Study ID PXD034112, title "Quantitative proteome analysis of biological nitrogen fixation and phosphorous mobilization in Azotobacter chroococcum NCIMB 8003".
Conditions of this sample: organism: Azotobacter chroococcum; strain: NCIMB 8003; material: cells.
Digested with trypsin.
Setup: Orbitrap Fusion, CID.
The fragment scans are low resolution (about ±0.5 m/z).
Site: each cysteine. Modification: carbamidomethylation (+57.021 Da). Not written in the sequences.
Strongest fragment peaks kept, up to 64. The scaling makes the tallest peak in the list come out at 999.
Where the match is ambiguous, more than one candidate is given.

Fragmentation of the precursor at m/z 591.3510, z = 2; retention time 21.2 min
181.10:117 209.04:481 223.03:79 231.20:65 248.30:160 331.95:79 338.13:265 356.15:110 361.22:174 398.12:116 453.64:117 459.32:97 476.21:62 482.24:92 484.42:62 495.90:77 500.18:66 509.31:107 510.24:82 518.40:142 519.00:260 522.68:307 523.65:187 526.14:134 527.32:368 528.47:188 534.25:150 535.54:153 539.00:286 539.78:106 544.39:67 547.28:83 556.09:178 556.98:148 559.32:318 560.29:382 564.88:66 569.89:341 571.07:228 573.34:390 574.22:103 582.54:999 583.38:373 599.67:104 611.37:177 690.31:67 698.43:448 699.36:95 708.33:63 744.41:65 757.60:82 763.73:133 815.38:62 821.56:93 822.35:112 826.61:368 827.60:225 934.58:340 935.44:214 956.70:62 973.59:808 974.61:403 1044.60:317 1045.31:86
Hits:
1. HAFKSHILTK, probability 0.99
Theoretical neutral mass: 1180.6717 Da | Error: +13.3 ppm | Matched intensity: 52% | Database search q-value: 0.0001 | Order not fixed by the main ion series: none
Peaks accounted for:
181.10 117 a2
209.04 481 b2
223.03 79 unassigned
231.20 65 y2-NH3
248.30 160 y2
331.95 79 unassigned
338.13 265 b3-H2O
356.15 110 b3
361.22 174 y3
398.12 116 unassigned
453.64 117 unassigned
459.32 97 unassigned
476.21 62 unassigned
482.24 92 unassigned
484.42 62 b4
495.90 77 unassigned
500.18 66 unassigned
509.31 107 unassigned
510.24 82 unassigned
518.40 142 b9 2+
519.00 260 unassigned
522.68 307 y9 2+
523.65 187 unassigned
526.14 134 unassigned
527.32 368 unassigned
528.47 188 unassigned
534.25 150 unassigned
535.54 153 unassigned
539.00 286 unassigned
539.78 106 unassigned
544.39 67 unassigned
547.28 83 unassigned
556.09 178 unassigned
556.98 148 unassigned
559.32 318 unassigned
560.29 382 unassigned
564.88 66 unassigned
569.89 341 unassigned
571.07 228 unassigned
573.34 390 unassigned
574.22 103 unassigned
582.54 999 prec-H2O 2+
583.38 373 unassigned
599.67 104 unassigned
611.37 177 y5
690.31 67 b6-H2O
698.43 448 y6
699.36 95 y6 isotope
708.33 63 b6
744.41 65 unassigned
757.60 82 unassigned
763.73 133 unassigned
815.38 62 unassigned
821.56 93 b7
822.35 112 unassigned
826.61 368 y7
827.60 225 y7 isotope
934.58 340 b8
935.44 214 b8 isotope
956.70 62 y8-NH3
973.59 808 y8
974.61 403 y8 isotope
1044.60 317 y9
1045.31 86 unassigned